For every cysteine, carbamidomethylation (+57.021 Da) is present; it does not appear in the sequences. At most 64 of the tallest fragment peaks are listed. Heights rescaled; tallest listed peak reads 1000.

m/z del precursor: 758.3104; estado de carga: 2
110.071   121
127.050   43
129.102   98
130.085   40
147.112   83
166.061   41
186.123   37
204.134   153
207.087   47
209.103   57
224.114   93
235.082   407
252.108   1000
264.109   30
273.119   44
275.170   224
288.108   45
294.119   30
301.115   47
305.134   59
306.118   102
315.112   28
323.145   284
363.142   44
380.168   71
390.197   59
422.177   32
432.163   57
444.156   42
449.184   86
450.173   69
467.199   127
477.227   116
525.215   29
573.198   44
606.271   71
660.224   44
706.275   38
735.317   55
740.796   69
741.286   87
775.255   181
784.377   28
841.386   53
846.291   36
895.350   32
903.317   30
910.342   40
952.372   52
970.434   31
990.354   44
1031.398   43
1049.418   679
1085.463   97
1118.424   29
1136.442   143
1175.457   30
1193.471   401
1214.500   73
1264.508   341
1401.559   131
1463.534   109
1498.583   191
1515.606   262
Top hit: NHAGSPGCEESDAGK
Assignment confidence: 0.99
Runners-up: none
Molecular formula: C58H90N20O26S | Monoisotopic mass: 1514.6056 Da | Error: +0.4 ppm | Backbone bonds with an ion: 14 of 14 | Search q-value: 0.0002
Labelled peaks:
110.071   121 <immonium H>
127.050   43 <?>
129.102   98 <y1-H2O>
130.085   40 <y1-NH3>
147.112   83 <y1>
166.061   41 <?>
186.123   37 <y2-H2O>
204.134   153 <y2>
207.087   47 <?>
209.103   57 <internal HA>
224.114   93 <a2>
235.082   407 <b2-NH3>
252.108   1000 <b2>
264.109   30 <?>
273.119   44 <?>
275.170   224 <y3>
288.108   45 <?>
294.119   30 <?>
301.115   47 <?>
305.134   59 <b3-H2O>
306.118   102 <b3-NH3>
315.112   28 <internal PGC>
323.145   284 <b3>
363.142   44 <b4-NH3>
380.168   71 <b4>
390.197   59 <y4>
422.177   32 <?>
432.163   57 <?>
444.156   42 <internal PGCE>
449.184   86 <b5-H2O>
450.173   69 <b5-NH3>
467.199   127 <b5>
477.227   116 <y5>
525.215   29 <y10 2+>
573.198   44 <internal PGCEE>
606.271   71 <y6>
660.224   44 <internal PGCEES>
706.275   38 <?>
735.317   55 <y7>
740.796   69 <?>
741.286   87 <?>
775.255   181 <?>
784.377   28 <?>
841.386   53 <?>
846.291   36 <?>
895.350   32 <y8>
903.317   30 <?>
910.342   40 <b9>
952.372   52 <y9>
970.434   31 <?>
990.354   44 <?>
1031.398   43 <y10-H2O>
1049.418   679 <y10>
1085.463   97 <?>
1118.424   29 <?>
1136.442   143 <y11>
1175.457   30 <y12-H2O>
1193.471   401 <y12>
1214.500   73 <?>
1264.508   341 <y13>
1401.559   131 <y14>
1463.534   109 <?>
1498.583   191 <?>
1515.606   262 <precursor>

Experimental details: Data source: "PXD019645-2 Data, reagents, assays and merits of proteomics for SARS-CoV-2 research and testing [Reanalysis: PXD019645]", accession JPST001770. The peptides come from proteins digested with trypsin. Data acquired on Orbitrap Fusion Lumos.